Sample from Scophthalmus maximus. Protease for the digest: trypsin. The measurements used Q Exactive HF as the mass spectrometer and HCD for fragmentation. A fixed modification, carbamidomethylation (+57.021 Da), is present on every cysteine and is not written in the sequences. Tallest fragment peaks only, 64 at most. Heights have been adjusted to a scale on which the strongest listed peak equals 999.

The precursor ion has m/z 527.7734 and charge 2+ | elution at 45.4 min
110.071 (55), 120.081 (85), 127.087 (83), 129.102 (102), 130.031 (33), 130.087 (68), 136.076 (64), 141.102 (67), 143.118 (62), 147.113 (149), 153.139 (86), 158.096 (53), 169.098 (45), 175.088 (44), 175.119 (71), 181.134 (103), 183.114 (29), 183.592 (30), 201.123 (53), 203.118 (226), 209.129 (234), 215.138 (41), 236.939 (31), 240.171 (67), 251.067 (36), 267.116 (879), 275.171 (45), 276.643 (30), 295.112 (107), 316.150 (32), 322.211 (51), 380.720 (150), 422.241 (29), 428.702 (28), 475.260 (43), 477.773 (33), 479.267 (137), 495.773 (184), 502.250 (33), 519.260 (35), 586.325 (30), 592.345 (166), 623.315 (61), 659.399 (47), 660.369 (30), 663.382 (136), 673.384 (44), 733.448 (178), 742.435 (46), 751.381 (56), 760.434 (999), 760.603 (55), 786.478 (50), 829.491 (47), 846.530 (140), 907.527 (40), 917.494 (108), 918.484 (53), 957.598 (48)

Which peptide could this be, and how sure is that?
* M(ox)FPALGFGAK [99%]

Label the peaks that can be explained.
imm(F) (120.081); y1-H2O (129.102); y1-NH3 (130.087); int. PA-CO (141.102); y1 (147.113); int. PA (169.098); y2-NH3 (201.123); a2 (267.116); y3 (275.171); b2 (295.112); y8 2+ (380.720); y4 (422.241); y5 (479.267); p-CH4SO 2+ (495.773); p-NH3 2+ (519.260); y6 (592.345); y7 (663.382); y8 (760.434)